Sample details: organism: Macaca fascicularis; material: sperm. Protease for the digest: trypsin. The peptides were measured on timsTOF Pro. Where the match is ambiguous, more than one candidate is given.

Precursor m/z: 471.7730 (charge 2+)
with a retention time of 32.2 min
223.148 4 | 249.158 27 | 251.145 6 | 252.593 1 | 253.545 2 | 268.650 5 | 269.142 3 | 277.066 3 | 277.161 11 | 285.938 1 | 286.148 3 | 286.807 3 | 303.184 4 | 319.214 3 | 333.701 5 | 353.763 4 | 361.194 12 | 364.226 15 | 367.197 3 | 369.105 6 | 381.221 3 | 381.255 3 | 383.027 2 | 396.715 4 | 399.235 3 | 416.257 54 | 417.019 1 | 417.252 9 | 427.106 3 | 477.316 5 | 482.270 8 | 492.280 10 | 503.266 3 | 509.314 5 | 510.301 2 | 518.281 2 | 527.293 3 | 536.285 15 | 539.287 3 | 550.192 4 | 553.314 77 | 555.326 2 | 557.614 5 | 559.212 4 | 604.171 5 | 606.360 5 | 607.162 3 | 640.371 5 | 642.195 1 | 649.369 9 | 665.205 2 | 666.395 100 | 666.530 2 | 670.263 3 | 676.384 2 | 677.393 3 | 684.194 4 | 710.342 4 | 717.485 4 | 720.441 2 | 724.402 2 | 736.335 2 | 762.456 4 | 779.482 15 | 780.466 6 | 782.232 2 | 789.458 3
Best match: YLLHLQR - 99%
Precursor mass error: -14.0 ppm | Bonds covered: 5 of 6 | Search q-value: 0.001 | Specificity: one end was not made by the enzyme | Residues whose order the peaks leave open: Q6-R7
Marked peaks:
666.395  y5
553.314  y4
416.257  y3
249.158  a2
779.482  y6
536.285  y4-17
277.161  y4^2+
649.369  y5-17
477.316  internal LLHL
268.650  y4-17^2+
333.701  y5^2+
640.371  b5
762.456  y6-17
286.148  y2-17
527.293  b4
399.235  y3-17